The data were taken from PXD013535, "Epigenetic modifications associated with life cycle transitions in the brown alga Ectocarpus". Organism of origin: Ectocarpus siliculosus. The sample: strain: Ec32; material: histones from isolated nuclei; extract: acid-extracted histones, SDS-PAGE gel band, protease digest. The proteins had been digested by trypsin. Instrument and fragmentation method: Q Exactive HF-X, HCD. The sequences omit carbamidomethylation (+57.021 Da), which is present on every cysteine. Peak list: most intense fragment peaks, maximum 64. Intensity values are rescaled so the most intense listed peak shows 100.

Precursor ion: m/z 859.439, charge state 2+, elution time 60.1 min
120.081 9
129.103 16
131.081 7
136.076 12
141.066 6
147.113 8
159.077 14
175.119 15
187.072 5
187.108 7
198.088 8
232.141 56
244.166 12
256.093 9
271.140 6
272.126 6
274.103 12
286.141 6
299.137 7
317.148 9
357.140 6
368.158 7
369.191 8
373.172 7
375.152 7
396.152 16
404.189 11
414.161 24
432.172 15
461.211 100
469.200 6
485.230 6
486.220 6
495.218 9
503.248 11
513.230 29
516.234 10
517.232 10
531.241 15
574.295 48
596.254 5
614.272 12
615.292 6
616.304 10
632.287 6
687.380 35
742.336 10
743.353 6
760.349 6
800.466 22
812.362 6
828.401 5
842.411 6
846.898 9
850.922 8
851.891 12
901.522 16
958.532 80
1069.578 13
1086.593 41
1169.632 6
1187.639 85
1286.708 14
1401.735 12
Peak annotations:
* 175.119 = y1 +R
* 232.141 = y2 +G
* 404.189 = y4 +GD
* 461.211 = y5 +G
* 574.295 = y6 +I
* 687.380 = y7 +L
* 800.466 = y8 +L
* 958.532 = y10 +GT
* 1086.593 = y11 +Q
* 1187.639 = y12 +T
* 1286.708 = y13 +V
* 1401.735 = y14 +D
* 159.077 = b2 +GT
* 317.148 = b4 +GT
* 432.172 = b5 +D
* 531.241 = b6 +V
* 632.287 = b7 +T
* 760.349 = b8 +Q
* 1169.632 = y12-H2O
* 141.066 = b2-H2O
* 198.088 = b3-H2O
* 299.137 = b4-H2O
* 414.161 = b5-H2O
* 513.230 = b6-H2O
* 742.336 = b8-H2O
* 131.081 = a2
* 503.248 = a6
* 850.922 = p-NH3++
* 256.093 = int. GTD-H2O
* 274.103 = int. GTD
* 373.172 = int. GTDV
* 375.152 = int. TGTD
Shortlist:
* GTGTDVTQGTLLIGGDGR [almost certain]
Molecular formula: C70H120N22O28 | Calculated monoisotopic mass: 1716.8642 Da | Backbone bonds with an ion: 13 of 17 | Protein's organism: Ectocarpus siliculosus